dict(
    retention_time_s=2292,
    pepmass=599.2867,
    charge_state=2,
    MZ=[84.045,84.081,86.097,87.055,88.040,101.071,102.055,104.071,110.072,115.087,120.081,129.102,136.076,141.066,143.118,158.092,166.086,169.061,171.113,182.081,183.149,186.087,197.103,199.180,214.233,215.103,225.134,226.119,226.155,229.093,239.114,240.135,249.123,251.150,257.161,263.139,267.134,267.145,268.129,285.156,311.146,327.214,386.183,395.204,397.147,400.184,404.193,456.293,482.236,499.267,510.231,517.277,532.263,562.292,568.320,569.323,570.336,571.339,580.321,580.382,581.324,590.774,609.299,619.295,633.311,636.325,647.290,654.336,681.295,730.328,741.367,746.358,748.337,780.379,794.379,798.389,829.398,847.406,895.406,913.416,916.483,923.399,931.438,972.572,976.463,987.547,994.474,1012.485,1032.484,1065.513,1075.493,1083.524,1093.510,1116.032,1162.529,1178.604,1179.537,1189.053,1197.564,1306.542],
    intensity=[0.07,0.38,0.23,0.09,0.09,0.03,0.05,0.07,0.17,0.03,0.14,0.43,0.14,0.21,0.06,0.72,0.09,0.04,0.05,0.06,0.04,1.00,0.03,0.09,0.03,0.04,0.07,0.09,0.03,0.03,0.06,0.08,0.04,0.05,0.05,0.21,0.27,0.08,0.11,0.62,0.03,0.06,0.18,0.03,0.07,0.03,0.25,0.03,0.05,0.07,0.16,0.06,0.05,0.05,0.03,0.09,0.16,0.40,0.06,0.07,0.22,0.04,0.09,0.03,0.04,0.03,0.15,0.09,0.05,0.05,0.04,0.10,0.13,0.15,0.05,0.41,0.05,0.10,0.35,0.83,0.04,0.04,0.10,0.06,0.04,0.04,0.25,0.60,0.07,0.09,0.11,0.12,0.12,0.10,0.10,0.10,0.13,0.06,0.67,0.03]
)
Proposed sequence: NAVDGSHIHTF (confidence 0.99)
Monoisotopic mass: 1196.5574 Da; Matched intensity: 62%; Bond coverage: 10 of 10; Protein's organism: Homo sapiens; Measured neutral mass: 1196.559 Da; Residues whose order the peaks leave open: none
Peak annotations: [(86.097, "L/I immonium"), (87.055, "a1"), (88.040, "D immonium"), (110.072, "H immonium"), (120.081, "F immonium"), (143.118, "AV-CO internal"), (158.092, "a2"), (166.086, "y1"), (169.061, "b2-NH3"), (171.113, "AV internal"), (186.087, "b2"), (215.103, "VD internal"), (239.114, "HT internal"), (249.123, "y2-H2O"), (251.150, "HI internal"), (257.161, "a3"), (267.134, "y2"), (267.145, "b3-H2O"), (268.129, "b3-NH3"), (285.156, "b3"), (386.183, "y3-H2O"), (395.204, "GSHI internal"), (397.147, "DGSH internal"), (400.184, "b4"), (404.193, "y3"), (499.267, "y4-H2O"), (517.277, "y4"), (590.774, "precursor-NH3(2+)"), (636.325, "y5-H2O"), (654.336, "y5"), (681.295, "b7"), (741.367, "y6"), (780.379, "y7-H2O"), (794.379, "b8"), (798.389, "y7"), (895.406, "y8-H2O"), (913.416, "y8"), (931.438, "b9"), (994.474, "y9-H2O"), (1012.485, "y9"), (1032.484, "b10"), (1065.513, "y10-H2O"), (1083.524, "y10"), (1197.564, "precursor")]

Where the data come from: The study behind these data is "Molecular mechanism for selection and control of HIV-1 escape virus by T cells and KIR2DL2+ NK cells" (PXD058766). Organisms in this study: Homo sapiens and Human immunodeficiency virus 1. Experimental condition: strain: CD4.221-C*12:02; material: B lymphoblastoid cells; treatment: HIV-1 NL4-3 PolV472A infection; genotype: virus Pol V472A mutant; time: 3 days post infection; extract: HLA class I peptides (W6/32 immunoprecipitation); fraction: odd fraction pool. No protease was used to prepare these peptides. Spectra from Q Exactive HF.